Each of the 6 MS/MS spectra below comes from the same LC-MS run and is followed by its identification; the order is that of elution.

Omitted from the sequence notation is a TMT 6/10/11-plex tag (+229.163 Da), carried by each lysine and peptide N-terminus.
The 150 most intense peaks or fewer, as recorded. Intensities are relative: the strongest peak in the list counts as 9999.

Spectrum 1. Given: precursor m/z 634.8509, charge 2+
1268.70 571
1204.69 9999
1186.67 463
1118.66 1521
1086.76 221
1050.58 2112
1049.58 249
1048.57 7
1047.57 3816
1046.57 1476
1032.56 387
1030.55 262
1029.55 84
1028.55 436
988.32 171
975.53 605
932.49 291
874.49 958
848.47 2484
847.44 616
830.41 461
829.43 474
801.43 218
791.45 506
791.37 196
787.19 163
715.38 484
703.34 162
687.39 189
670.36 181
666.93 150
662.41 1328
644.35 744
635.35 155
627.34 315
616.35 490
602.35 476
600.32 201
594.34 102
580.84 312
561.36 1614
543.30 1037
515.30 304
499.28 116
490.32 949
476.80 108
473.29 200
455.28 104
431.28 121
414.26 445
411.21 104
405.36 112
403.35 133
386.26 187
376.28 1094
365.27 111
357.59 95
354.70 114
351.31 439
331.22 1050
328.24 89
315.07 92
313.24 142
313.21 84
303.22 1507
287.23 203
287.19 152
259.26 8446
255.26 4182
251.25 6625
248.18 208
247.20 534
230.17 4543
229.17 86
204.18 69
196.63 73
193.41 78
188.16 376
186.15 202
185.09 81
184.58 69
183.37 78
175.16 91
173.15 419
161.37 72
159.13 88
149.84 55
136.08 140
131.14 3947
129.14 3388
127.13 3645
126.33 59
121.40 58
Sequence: TM[Oxidation]ETANK (confidence 0.90)
Neutral mass: 1267.687 Da
Order taken from the database: none
What each peak is: 127.13 (reporter ion), 129.14 (reporter ion), 131.14 (reporter ion), 230.17 (tag ion), 303.22 (a1), 331.22 (b1), 376.28 (y1), 414.26 (b2-CH4SO), 473.29 (y2-NH3), 490.32 (y2), 543.30 (b3-CH4SO), 561.36 (y3), 644.35 (b4-CH4SO), 662.41 (y4), 715.38 (b5-CH4SO), 791.45 (y5), 829.43 (b6-CH4SO), 874.49 (y6-CH4SO), 1268.70 (p)

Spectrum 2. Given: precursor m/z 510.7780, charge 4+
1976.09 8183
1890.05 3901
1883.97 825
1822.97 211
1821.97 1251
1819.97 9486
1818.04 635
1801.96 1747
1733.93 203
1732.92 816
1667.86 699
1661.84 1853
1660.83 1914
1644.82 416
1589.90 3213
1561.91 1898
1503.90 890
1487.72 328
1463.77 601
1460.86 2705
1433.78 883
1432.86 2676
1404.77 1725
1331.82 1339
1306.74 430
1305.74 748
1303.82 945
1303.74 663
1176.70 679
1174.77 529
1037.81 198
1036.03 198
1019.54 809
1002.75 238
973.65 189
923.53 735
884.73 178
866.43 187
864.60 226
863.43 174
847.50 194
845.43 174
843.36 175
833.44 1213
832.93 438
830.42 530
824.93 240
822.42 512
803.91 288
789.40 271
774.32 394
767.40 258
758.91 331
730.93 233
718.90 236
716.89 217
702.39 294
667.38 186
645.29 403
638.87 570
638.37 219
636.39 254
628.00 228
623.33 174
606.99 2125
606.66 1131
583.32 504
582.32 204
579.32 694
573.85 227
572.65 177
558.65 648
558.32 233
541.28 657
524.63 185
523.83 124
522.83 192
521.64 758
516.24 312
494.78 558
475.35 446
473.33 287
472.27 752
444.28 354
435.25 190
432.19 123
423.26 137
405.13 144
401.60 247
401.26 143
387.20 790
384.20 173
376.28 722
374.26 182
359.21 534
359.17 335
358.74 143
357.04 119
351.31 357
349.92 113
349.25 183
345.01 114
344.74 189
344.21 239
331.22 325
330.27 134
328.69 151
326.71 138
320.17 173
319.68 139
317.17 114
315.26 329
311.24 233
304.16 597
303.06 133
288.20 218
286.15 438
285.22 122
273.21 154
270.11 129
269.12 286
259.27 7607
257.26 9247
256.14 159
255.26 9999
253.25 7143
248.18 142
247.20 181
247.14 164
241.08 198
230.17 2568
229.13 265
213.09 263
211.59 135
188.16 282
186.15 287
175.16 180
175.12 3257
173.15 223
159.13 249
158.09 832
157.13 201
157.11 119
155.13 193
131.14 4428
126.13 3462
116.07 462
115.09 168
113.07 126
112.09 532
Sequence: EKKEEEEM[Oxidation]ER (confidence 0.90)
Protein's organism: Pisum sativum
Neutral mass: 2039.083 Da
Order taken from the database: K3-E4
What each peak is: 112.09 (immonium R-NH3), 126.13 (reporter ion), 131.14 (reporter ion), 157.11 (y1-H2O), 158.09 (y1-NH3), 175.12 (y1), 230.17 (tag ion), 286.15 (y2-H2O), 304.16 (y2), 331.22 (a1), 358.74 (b2^2), 359.21 (b1), 387.20 (y3-CH4SO), 401.60 (b4^3), 494.78 (p-CH4SO^4), 516.24 (y4-CH4SO), 645.29 (y5-CH4SO), 730.93 (b6^2), 774.32 (y6-CH4SO), 832.93 (y9-NH3^2), 1303.82 (a5), 1331.82 (b5), 1432.86 (a6), 1460.86 (b6), 1561.91 (a7), 1589.90 (b7)

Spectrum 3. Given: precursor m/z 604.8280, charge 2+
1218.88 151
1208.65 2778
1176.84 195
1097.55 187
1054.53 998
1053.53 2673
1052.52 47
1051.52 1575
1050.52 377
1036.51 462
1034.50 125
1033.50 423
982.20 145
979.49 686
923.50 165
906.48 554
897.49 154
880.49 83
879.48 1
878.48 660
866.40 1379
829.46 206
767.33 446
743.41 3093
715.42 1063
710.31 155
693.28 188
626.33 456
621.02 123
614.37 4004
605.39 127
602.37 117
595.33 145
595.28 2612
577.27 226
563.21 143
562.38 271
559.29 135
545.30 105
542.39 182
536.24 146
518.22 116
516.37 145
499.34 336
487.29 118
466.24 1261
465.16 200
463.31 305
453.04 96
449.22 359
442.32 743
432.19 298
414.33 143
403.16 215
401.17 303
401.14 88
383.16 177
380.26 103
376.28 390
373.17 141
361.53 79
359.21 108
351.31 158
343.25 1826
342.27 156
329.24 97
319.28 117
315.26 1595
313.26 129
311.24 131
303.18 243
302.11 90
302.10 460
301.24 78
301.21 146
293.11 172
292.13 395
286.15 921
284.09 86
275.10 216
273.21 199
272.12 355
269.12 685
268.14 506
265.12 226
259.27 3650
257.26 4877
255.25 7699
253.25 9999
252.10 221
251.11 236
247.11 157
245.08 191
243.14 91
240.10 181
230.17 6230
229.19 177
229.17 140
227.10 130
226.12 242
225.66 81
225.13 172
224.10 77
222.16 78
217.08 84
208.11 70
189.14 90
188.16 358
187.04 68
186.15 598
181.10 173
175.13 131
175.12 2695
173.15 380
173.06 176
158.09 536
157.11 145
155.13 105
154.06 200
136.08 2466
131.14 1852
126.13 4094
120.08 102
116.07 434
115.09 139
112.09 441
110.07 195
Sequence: IVGDEYQR (confidence 0.99)
Protein's organism: Pisum sativum
Neutral mass: 1207.641 Da
Order taken from the database: none
What each peak is: 112.09 (immonium R-NH3), 126.13 (reporter ion), 131.14 (reporter ion), 136.08 (immonium Y), 157.11 (y1-H2O), 158.09 (y1-NH3), 175.12 (y1), 230.17 (tag ion), 272.12 (int VGD), 284.09 (int GDE-H2O), 286.15 (y2-NH3), 302.10 (int GDE), 303.18 (y2), 315.26 (a1), 343.25 (b1), 401.17 (int VGDE), 414.33 (a2), 442.32 (b2), 449.22 (y3-NH3), 465.16 (int GDEY), 466.24 (y3), 499.34 (b3), 577.27 (y4-H2O), 595.28 (y4), 614.37 (b4), 693.28 (y5-NH3), 710.31 (y5), 715.42 (a5), 743.41 (b5), 767.33 (y6), 866.40 (y7), 878.48 (a6), 879.48 (a6 iso1), 906.48 (b6), 1208.65 (p)

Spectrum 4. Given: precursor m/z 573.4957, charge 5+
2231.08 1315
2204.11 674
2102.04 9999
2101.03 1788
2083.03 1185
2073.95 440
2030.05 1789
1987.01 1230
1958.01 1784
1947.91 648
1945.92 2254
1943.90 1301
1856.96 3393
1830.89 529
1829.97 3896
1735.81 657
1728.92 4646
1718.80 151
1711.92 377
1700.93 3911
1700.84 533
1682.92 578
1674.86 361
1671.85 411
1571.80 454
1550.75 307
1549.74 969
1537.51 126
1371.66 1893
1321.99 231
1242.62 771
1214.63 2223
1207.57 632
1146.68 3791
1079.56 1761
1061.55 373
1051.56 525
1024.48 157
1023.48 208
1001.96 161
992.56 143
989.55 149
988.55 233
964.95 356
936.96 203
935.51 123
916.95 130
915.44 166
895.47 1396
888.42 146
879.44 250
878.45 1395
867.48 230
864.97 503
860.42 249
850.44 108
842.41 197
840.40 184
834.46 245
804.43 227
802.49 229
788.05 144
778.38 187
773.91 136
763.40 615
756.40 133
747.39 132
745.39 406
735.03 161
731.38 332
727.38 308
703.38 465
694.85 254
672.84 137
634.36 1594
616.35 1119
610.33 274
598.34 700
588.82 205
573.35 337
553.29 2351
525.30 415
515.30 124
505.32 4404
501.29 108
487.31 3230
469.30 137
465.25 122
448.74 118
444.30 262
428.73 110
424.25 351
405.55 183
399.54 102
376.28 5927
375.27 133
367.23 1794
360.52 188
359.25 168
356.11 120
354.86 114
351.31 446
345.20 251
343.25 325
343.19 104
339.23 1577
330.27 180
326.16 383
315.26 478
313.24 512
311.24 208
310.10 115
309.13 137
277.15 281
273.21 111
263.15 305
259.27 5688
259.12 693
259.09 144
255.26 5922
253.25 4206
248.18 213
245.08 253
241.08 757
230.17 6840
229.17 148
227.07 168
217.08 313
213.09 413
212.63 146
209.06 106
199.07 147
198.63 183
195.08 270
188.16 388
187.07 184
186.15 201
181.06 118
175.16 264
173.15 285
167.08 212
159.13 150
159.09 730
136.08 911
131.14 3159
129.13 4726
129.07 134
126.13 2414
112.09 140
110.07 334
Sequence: HGEWRPSYEKQEDEEEK (confidence 0.99)
Protein's organism: Pisum sativum
Neutral mass: 2862.442 Da
Order taken from the database: W4-R5, P6-S7, Q11-D13
What each peak is: 110.07 (immonium H), 112.09 (immonium R-NH3), 126.13 (reporter ion), 129.13 (reporter ion), 131.14 (reporter ion), 136.08 (immonium Y), 159.09 (immonium W), 212.63 (b2^2), 230.17 (tag ion), 277.15 (b3^2), 339.23 (a1), 359.25 (y1-NH3), 360.52 (b7^3), 367.23 (b1), 376.28 (y1), 424.25 (b2), 487.31 (y2-H2O), 505.32 (y2), 525.30 (a3), 553.29 (b3), 616.35 (y3-H2O), 634.36 (y3), 745.39 (y4-H2O), 763.40 (y4), 834.46 (int PSYEK), 860.42 (y5-H2O), 864.97 (b10^2), 867.48 (a5), 895.47 (b5), 1051.56 (a7), 1061.55 (b7-H2O), 1079.56 (b7), 1214.63 (a8), 1242.62 (b8), 1371.66 (b9), 1700.93 (a10), 1728.92 (b10), 2083.03 (b13-H2O), 2101.03 (b13)

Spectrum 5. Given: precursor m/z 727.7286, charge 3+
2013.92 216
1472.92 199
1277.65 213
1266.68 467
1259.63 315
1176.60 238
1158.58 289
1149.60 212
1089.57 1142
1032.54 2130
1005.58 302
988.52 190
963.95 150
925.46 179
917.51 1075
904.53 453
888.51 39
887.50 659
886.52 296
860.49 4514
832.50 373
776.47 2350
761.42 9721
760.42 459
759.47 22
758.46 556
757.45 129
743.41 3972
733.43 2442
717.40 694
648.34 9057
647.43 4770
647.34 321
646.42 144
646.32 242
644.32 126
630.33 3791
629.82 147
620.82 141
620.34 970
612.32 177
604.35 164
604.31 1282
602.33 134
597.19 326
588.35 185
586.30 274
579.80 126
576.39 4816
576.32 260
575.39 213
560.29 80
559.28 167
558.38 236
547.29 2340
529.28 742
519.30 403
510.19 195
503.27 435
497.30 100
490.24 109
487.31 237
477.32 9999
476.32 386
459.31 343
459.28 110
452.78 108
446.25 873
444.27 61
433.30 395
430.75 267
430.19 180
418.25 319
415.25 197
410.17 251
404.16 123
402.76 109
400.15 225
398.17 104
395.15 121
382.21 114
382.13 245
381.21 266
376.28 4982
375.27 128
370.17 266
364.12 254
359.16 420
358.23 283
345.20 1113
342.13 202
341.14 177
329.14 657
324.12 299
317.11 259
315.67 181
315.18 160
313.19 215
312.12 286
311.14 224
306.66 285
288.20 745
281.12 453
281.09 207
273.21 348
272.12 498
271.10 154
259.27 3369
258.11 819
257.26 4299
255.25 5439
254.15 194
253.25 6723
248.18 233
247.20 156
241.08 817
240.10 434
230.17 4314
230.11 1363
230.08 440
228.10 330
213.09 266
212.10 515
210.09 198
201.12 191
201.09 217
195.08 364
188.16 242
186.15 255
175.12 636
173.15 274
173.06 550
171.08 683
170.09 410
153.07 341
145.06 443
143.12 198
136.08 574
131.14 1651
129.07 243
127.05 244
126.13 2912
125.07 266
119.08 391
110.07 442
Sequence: DTTTIVGDGSTQEAVTK (confidence 0.99)
Protein's organism: Pisum sativum
Neutral mass: 2180.164 Da
Order taken from the database: none
What each peak is: 126.13 (reporter ion), 127.05 (int GS-H2O), 131.14 (reporter ion), 145.06 (int GS), 173.06 (int GD), 201.09 (int EA), 201.12 (int VT), 212.10 (int TQ-H2O), 230.08 (int GDG), 230.11 (int TQ), 230.17 (tag ion), 240.10 (int QE-H2O), 258.11 (int QE), 272.12 (int VGD), 311.14 (int QEA-H2O), 317.11 (int GDGS), 329.14 (int QEA), 341.14 (int TQE-H2O), 345.20 (b1), 359.16 (int TQE), 376.28 (y1), 418.25 (a2), 430.19 (int TQEA), 446.25 (b2), 459.31 (y2-H2O), 477.32 (y2), 519.30 (a3), 529.28 (b3-H2O), 547.29 (b3), 558.38 (y3-H2O), 576.39 (y3), 620.34 (a4), 630.33 (b4-H2O), 647.43 (y4), 648.34 (b4), 733.43 (a5), 743.41 (b5-H2O), 758.46 (y5-H2O), 759.47 (y5-H2O iso1), 761.42 (b5), 776.47 (y5), 832.50 (a6), 860.49 (b6), 886.52 (y6-H2O), 887.50 (y6-NH3), 888.51 (y6-NH3 iso1), 904.53 (y6), 917.51 (b7), 1005.58 (y7), 1032.54 (b8), 1089.57 (b9), 1158.58 (b10-H2O), 1176.60 (b10), 1259.63 (b11-H2O), 1277.65 (b11)

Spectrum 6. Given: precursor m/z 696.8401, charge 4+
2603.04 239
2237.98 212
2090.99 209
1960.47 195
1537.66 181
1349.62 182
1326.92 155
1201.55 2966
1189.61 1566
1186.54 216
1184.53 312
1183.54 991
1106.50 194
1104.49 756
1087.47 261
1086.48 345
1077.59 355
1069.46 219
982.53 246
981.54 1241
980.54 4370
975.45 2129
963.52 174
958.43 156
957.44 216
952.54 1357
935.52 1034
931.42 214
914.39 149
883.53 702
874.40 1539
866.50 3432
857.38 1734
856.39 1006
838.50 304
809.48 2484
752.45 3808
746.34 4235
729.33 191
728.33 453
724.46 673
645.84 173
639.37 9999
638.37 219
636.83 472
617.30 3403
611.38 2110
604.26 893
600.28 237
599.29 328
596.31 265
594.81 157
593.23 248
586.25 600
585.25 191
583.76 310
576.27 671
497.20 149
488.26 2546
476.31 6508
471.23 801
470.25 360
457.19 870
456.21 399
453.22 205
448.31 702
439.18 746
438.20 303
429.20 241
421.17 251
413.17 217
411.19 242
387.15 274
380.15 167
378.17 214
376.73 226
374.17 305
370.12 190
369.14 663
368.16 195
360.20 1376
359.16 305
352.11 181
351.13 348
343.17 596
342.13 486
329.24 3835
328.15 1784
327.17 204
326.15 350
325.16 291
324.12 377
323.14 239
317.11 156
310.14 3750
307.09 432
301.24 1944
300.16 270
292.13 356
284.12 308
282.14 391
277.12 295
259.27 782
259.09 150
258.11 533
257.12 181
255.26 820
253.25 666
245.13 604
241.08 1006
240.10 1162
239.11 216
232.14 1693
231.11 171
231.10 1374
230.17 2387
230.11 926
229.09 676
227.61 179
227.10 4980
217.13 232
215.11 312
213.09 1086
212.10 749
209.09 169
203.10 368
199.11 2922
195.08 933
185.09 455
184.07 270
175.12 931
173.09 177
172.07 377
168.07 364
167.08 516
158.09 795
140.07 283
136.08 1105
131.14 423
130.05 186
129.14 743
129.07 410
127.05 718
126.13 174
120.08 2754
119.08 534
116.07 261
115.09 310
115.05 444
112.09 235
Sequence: VFYLGGNPETEFPETQEEQQGR (confidence 0.99)
Neutral mass: 2783.331 Da
Order taken from the database: E9-F12
What each peak is: 112.09 (immonium R-NH3), 115.05 (int GG), 120.08 (immonium F), 126.13 (reporter ion), 129.14 (reporter ion), 131.14 (reporter ion), 136.08 (immonium Y), 158.09 (y1-NH3), 172.07 (int GN), 175.12 (y1), 199.11 (int PE-CO), 203.10 (int ET-CO), 209.09 (int PE-H2O), 212.10 (int NP), 213.09 (int ET-H2O), 215.11 (y2-NH3), 217.13 (int FP-CO), 227.10 (int PE), 229.09 (int GGN), 230.11 (int TQ), 230.17 (tag ion), 231.10 (int ET), 232.14 (y2), 240.10 (int QE-H2O), 241.08 (int EE-H2O), 245.13 (int FP), 257.12 (int QQ), 258.11 (int QE), 259.09 (int EE), 277.12 (int EF), 301.24 (a1), 310.14 (int PET-H2O), 326.15 (int GGNP), 328.15 (int PET), 329.24 (b1), 343.17 (y3-NH3), 359.16 (int ETQ), 360.20 (y3), 369.14 (int QEE-H2O), 374.17 (int EFP), 378.17 (int TEF), 387.15 (int QEE), 448.31 (a2), 456.21 (int PETQ), 457.19 (int PETE), 470.25 (y4-H2O), 471.23 (y4-NH3), 476.31 (b2), 488.26 (y4), 585.25 (int PETQE), 599.29 (y5-H2O), 600.28 (y5-NH3), 604.26 (int PETEF), 611.38 (a3), 617.30 (y5), 639.37 (b3), 724.46 (a4), 728.33 (y6-H2O), 746.34 (y6), 752.45 (b4), 809.48 (b5), 838.50 (a6), 856.39 (y7-H2O), 857.38 (y7-NH3), 866.50 (b6), 874.40 (y7), 952.54 (a7), 957.44 (y8-H2O), 958.43 (y8-NH3), 975.45 (y8), 980.54 (b7), 981.54 (b7 iso1), 982.53 (b7 iso2), 1077.59 (b8), 1086.48 (y9-H2O), 1087.47 (y9-NH3), 1104.49 (y9), 1183.54 (y10-H2O), 1184.53 (y10-NH3), 1189.61 (b9-NH3), 1201.55 (y10)

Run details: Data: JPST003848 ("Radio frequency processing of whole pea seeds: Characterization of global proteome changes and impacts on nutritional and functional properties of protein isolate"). Sample species: Lathyrus oleraceus subsp. oleraceus. Sample conditions: material: seed protein isolate. The enzyme used for digestion was trypsin. The peptides were measured on Q Exactive.